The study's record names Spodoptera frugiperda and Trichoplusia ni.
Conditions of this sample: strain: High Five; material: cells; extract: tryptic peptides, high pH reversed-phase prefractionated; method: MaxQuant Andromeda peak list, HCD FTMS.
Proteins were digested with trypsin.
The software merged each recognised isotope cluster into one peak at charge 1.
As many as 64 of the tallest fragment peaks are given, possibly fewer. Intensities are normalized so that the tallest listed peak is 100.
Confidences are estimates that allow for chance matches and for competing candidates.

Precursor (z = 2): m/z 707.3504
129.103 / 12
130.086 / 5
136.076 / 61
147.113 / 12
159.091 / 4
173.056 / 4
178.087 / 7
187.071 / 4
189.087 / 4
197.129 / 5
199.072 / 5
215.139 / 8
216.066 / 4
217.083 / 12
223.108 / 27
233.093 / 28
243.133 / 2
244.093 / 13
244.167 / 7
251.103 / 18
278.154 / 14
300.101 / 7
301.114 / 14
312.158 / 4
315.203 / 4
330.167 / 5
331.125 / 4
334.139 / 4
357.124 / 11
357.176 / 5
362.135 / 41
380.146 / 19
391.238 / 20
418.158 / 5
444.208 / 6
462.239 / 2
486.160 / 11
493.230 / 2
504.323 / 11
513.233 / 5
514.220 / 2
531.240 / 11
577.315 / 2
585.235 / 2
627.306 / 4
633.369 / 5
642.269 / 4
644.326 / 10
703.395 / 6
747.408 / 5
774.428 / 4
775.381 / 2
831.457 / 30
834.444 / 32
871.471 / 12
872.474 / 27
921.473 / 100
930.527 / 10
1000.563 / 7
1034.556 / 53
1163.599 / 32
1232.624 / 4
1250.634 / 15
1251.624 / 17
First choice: YSELSSNELLMK
Chance of being right: 99%
Elemental formula: C61H100N14O22S; Calculated mass: 1412.6857 Da; Error: +0.4 ppm; Bonds covered: 11 of 11; Species: Trichoplusia ni; Order taken from the database: none
Matched peaks: {"147.113": "y1", "278.154": "y2", "391.238": "y3", "504.323": "y4", "633.369": "y5", "747.408": "y6", "834.444": "y7", "921.473": "y8", "1034.556": "y9", "1163.599": "y10", "1250.634": "y11", "251.103": "b2", "380.146": "b3", "493.230": "b4", "129.103": "y1-H2O", "130.086": "y1-NH3", "1232.624": "y11-H2O", "233.093": "b2-H2O", "362.135": "b3-H2O", "223.108": "a2", "189.087": "SE-CO internal", "199.072": "SE-H2O internal", "215.139": "EL-CO internal", "217.083": "SE internal", "243.133": "EL internal", "244.093": "NE internal", "312.158": "SEL-H2O internal", "330.167": "SEL internal", "331.125": "SNE internal", "357.176": "NEL internal", "418.158": "SSNE internal", "444.208": "SNEL internal", "136.076": "immonium Y"}